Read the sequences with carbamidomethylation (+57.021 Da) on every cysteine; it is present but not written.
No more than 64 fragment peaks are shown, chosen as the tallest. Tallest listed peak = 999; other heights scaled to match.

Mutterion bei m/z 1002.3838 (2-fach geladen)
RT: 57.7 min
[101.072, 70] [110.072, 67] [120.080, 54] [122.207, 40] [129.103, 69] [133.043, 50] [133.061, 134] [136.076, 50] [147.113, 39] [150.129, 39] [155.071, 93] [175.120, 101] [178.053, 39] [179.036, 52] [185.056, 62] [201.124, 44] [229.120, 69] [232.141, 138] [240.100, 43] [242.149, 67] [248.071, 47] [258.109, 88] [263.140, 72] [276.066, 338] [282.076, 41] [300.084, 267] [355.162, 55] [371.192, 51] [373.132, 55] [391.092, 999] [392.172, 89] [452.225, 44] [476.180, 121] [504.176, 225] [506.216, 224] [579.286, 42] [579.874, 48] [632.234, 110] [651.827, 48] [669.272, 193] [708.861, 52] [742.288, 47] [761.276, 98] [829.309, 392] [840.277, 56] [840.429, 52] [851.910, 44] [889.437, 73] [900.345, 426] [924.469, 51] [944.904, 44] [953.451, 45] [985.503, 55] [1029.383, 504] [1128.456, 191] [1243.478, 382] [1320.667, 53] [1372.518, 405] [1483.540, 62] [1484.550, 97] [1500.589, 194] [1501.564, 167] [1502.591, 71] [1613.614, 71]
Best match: DCDLQEDVEACYNCGR
Conf.: 99%
Modified residues: only the fixed ones; Elemental formula: C77H118N24O33S3; Calculated monoisotopic mass: 2002.7455 Da; Intensity explained: 72%; Bond coverage: 14 of 15; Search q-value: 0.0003; Protein: Isoform 5 of CCHC-type zinc finger nucleic acid binding protein (CNBP, P62633-5); Measured neutral mass: 2002.753 Da
Ions assigned:
| m/z | ion |
|---|---|
| 175.120 | y(1) |
| 232.141 | y(2) |
| 392.172 | y(3) |
| 506.216 | y(4) |
| 669.272 | y(5) |
| 829.309 | y(6) |
| 900.345 | y(7) |
| 1029.383 | y(8) |
| 1128.456 | y(9) |
| 1243.478 | y(10) |
| 1372.518 | y(11) |
| 1500.589 | y(12) |
| 276.066 | b(2) |
| 391.092 | b(3) |
| 504.176 | b(4) |
| 632.234 | b(5) |
| 761.276 | b(6) |
| 1483.540 | y(12)-NH3 |
| 742.288 | y(12)-NH3²⁺ |
| 248.071 | a(2) |
| 476.180 | a(4) |
| 201.124 | int DL-CO |
| 229.120 | int DL |
| 242.149 | int LQ |
| 258.109 | int QE |
| 371.192 | int LQE |
| 101.072 | imm. Q |
| 133.043 | imm. C(cam) |
| 136.076 | imm. Y |
| 1484.550 | y(12)-NH3 isotope |

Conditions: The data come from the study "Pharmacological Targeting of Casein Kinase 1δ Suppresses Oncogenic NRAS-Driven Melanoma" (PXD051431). Source species: Homo sapiens. Recorded for this sample: strain: SK-MEL-103; material: cells; treatment: bait: empty vector (FLAG-S); extract: tandem affinity purification (anti-FLAG then S-protein). The digesting enzyme was trypsin. Instrument: Q Exactive, HCD.